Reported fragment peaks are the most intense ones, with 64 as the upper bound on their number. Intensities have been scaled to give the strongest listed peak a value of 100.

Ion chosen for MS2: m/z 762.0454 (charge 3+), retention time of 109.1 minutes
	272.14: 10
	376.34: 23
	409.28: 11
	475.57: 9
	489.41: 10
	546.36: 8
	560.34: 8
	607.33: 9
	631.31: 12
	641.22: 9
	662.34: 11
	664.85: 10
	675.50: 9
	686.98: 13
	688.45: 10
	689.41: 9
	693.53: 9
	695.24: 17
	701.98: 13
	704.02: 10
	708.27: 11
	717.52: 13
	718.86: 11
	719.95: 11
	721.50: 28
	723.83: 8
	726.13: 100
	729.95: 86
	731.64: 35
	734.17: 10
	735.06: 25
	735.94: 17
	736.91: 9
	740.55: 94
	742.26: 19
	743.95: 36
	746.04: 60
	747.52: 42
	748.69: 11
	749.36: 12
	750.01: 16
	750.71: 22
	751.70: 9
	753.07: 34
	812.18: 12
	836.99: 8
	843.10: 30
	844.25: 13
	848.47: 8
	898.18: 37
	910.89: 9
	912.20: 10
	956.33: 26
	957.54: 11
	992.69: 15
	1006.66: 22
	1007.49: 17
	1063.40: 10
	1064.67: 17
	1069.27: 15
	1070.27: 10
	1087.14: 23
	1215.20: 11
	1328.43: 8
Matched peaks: {"812.18": "y6", "1087.14": "y8 +C[Carbamidomethyl]D", "1215.20": "y9 +Q", "664.85": "y10(2+) +L", "721.50": "y11(2+) +L", "729.95": "b4", "843.10": "b5 +L", "956.33": "b6 +L", "1069.27": "b7 +L", "1006.66": "b14(2+)", "844.25": "b5 isotope", "1070.27": "b7 isotope"}
Rank 1: [TMT6plex]-C[Carbamidomethyl]LQVLLLQC[Carbamidomethyl]DC[Carbamidomethyl]QDHPR
Confidence: secure
Chemical formula: C92[13C]4H159N28[15N]O29S3; Precursor mass error: +0.8 ppm; Share of listed intensity explained: 23%; Bonds covered: 7 of 15; From protein: TELO2-interacting protein 1 homolog (TTI1, O43156); Location: 177-192

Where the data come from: The sample under study is from Homo sapiens. Sample conditions: run type: fraction series; material: hiPSC-derived pancreatic endocrine cells and adult pancreatic islets (mixed in TMT pool); extract: basic pH reversed-phase peptide fraction. The peptides result from digestion with trypsin. Instrument: Orbitrap Fusion; fragmentation: CID. The fragment scans are low resolution (about ±0.5 m/z).